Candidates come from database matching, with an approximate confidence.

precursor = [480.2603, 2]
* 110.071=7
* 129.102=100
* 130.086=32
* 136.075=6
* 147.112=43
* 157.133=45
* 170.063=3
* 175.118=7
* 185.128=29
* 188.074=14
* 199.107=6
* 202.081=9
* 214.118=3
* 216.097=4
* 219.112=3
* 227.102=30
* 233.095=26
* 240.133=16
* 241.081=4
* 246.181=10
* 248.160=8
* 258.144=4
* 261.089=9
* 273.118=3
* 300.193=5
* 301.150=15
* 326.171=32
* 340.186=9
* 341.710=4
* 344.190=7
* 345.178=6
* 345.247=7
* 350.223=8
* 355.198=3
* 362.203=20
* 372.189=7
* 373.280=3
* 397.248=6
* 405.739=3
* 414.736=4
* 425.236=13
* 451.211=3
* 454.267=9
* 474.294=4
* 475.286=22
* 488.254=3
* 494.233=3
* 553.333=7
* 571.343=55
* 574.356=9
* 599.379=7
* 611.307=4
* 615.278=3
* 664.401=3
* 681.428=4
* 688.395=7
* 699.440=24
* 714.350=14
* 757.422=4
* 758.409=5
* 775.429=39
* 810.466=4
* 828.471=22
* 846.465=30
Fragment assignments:
- 129.102: y1-H2O
- 130.086: y1-NH3
- 147.112: y1
- 233.095: a2
- 246.181: y2
- 261.089: b2
- 326.171: internal PEV
- 341.710: y6-NH3²⁺
- 345.247: y3
- 350.223: y6²⁺
- 355.198: internal EKP
- 405.739: y7-H2O²⁺
- 425.236: internal PEVV
- 454.267: internal KPEV
- 474.294: y4
- 553.333: y5-H2O
- 571.343: y5
- 615.278: b5
- 681.428: y6-H2O
- 699.440: y6
- 714.350: b6
- 810.466: y7-H2O
- 828.471: y7
Top candidate: MEKPEVVK (high)
Molecular formula: C42H74N10O13S
Precursor error: -10.1 ppm
Matched intensity: 51%
Bond coverage: 7 of 7
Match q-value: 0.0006
Protein's organism: Homo sapiens

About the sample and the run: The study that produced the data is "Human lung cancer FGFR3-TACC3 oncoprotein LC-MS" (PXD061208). The sample material stems from Homo sapiens. Recorded for this sample: strain: A549; material: cell lysate immunoprecipitate; genotype: FGFR3 overexpression; extract: anti-FLAG immunoprecipitation. The sample was digested using trypsin. Acquisition details: instrument Orbitrap Exploris 480, fragmentation HCD.